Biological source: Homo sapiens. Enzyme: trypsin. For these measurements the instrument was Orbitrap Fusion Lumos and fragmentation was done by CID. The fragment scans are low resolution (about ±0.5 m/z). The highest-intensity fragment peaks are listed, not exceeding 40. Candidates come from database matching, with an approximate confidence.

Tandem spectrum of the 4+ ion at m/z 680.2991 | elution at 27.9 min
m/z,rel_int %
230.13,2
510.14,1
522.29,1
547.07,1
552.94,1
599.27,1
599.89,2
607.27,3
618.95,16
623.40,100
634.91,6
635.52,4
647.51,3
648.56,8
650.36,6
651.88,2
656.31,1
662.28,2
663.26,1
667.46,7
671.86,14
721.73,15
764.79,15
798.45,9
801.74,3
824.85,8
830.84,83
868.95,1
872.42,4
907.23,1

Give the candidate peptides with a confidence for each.
DNPTEDVEYQC[Carbamidomethyl]VADNC[Carbamidomethyl]HSHAK[TMT6plex]
Conf.: high
Competing matches: none

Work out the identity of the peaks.
| m/z | ion |
|---|---|
| 634.91 | y9++ |
| 607.27 | y13+++ |
| 650.36 | y14+++ |
| 721.73 | y16+++ |
| 798.45 | y18+++ |
| 830.84 | y19+++ |
| 230.13 | b2 |
| 667.46 | b11-H2O++ |
| 872.42 | a8 |
| 764.79 | y11++ or y17+++ |

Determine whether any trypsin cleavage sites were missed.
Zero missed sites.

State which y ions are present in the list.
y9, y13, y14, y16, y18 and y19.

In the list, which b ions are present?
b2.

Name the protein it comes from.
Platelet endothelial cell adhesion molecule (PECAM1, P16284), residues 466 to 486.